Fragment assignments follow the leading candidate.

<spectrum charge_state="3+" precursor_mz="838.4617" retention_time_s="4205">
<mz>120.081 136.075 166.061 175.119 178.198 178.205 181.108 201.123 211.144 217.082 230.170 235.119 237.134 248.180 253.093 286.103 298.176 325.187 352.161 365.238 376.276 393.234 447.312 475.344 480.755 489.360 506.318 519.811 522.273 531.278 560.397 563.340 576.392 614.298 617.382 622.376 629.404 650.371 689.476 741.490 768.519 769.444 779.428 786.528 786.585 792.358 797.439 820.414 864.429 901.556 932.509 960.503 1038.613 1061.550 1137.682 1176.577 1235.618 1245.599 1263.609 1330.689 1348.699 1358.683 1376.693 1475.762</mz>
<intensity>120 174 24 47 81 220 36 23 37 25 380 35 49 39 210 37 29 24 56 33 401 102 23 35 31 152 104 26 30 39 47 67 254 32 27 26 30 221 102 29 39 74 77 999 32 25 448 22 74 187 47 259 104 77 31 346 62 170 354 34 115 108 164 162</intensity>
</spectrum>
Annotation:
m/z 120.081: Imm-F
m/z 136.075: Imm-Y
m/z 201.123: internal SL
m/z 211.144: internal PL
m/z 217.082: internal TD
m/z 230.170: cleaved tag
m/z 237.134: internal VH
m/z 253.093: internal HD
m/z 298.176: internal PLS
m/z 352.161: internal VHD
m/z 365.238: a(1)
m/z 376.276: y(1)
m/z 393.234: b(1)
m/z 489.360: y(2)
m/z 506.318: b(2)
m/z 519.811: y(7)²⁺
m/z 563.340: b(3)
m/z 576.392: y(3)
m/z 622.376: a(4)
m/z 650.371: b(4)
m/z 689.476: y(4)
m/z 768.519: y(5)-H2O
m/z 769.444: a(5)
m/z 779.428: b(5)-H2O
m/z 786.528: y(5)
m/z 797.439: b(5)
m/z 864.429: b(13)²⁺
m/z 901.556: y(6)
m/z 932.509: y(14)²⁺
m/z 960.503: b(6)
m/z 1038.613: y(7)
m/z 1061.550: b(7)
m/z 1137.682: y(8)
m/z 1176.577: b(8)
m/z 1235.618: a(9)
m/z 1245.599: b(9)-H2O
m/z 1263.609: b(9)
m/z 1348.699: a(10)
m/z 1358.683: b(10)-H2O
m/z 1376.693: b(10)
m/z 1475.762: b(11)
Matches:
- [TMT6plex]-YLGSFYTDSLVHDPLSLK[TMT6plex] | 99%
Precursor error: +0.5 ppm | Share of listed intensity explained: 87% | Bonds covered: 17 of 17 | Source protein: 2-amino-3-carboxymuconate-6-semialdehyde decarboxylase (Acmsd, Q8R519) | Species: Mus musculus | Order taken from the database: none

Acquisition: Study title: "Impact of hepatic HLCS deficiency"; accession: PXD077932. Sample from Mus musculus. Conditions of this sample: run type: fraction series; material: liver; genotype: Hlcs floxed; time: 24 h fasted; tmt mix: eGFP-injected control and iCre-injected Hlcs liver knockout; fraction: 11. Enzyme: trypsin. Tandem mass spectra were obtained on Orbitrap Fusion Lumos by means of HCD fragmentation.